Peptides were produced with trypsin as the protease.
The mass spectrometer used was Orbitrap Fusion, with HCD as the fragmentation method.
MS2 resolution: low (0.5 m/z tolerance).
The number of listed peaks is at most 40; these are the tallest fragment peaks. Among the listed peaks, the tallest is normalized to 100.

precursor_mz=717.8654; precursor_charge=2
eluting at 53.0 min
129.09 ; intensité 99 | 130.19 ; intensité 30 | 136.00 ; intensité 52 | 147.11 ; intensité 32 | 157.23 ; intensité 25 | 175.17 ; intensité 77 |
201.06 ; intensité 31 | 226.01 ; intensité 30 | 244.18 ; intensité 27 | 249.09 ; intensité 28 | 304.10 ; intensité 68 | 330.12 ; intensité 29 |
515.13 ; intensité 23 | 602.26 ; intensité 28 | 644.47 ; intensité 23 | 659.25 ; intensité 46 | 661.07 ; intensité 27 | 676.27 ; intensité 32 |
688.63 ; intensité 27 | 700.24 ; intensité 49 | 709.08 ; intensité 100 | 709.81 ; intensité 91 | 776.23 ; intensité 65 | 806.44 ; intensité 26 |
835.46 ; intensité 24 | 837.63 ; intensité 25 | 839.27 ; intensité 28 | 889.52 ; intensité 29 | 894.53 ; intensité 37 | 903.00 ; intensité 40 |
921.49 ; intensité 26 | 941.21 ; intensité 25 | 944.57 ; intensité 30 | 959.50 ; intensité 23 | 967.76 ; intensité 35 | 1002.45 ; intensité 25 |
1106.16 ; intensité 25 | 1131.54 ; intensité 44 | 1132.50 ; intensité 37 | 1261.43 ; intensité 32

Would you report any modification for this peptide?
No.

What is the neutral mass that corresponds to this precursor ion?
From (m/z − 1.00728) × 2 we get 1433.716 Da.

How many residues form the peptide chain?
11 residues in total.

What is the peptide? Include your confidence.
REVFEDILEER (prob. 99%)

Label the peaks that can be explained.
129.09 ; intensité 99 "a_1" | 130.19 ; intensité 30 "unassigned" | 136.00 ; intensité 52 "unassigned" | 147.11 ; intensité 32 "unassigned" | 157.23 ; intensité 25 "y_1-H2O" | 175.17 ; intensité 77 "y_1" |
201.06 ; intensité 31 "unassigned" | 226.01 ; intensité 30 "unassigned" | 244.18 ; intensité 27 "unassigned" | 249.09 ; intensité 28 "unassigned" | 304.10 ; intensité 68 "y_2" | 330.12 ; intensité 29 "y_5(2+)" |
515.13 ; intensité 23 "b_4-NH3" | 602.26 ; intensité 28 "unassigned" | 644.47 ; intensité 23 "unassigned" | 659.25 ; intensité 46 "y_5" | 661.07 ; intensité 27 "b_5" | 676.27 ; intensité 32 "unassigned" |
688.63 ; intensité 27 "unassigned" | 700.24 ; intensité 49 "unassigned" | 709.08 ; intensité 100 "precursor-H2O(2+)" | 709.81 ; intensité 91 "precursor-NH3(2+)" | 776.23 ; intensité 65 "b_6" | 806.44 ; intensité 26 "unassigned" |
835.46 ; intensité 24 "unassigned" | 837.63 ; intensité 25 "unassigned" | 839.27 ; intensité 28 "unassigned" | 889.52 ; intensité 29 "b_7" | 894.53 ; intensité 37 "unassigned" | 903.00 ; intensité 40 "unassigned" |
921.49 ; intensité 26 "unassigned" | 941.21 ; intensité 25 "unassigned" | 944.57 ; intensité 30 "unassigned" | 959.50 ; intensité 23 "unassigned" | 967.76 ; intensité 35 "unassigned" | 1002.45 ; intensité 25 "b_8" |
1106.16 ; intensité 25 "unassigned" | 1131.54 ; intensité 44 "b_9" | 1132.50 ; intensité 37 "b_9+i" | 1261.43 ; intensité 32 "unassigned"

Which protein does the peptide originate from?
Dihydroxyacetone phosphate acyltransferase (gnpat.S, A0A8J0VC43), residues 19 to 29; number of other genes with the same peptide: 4.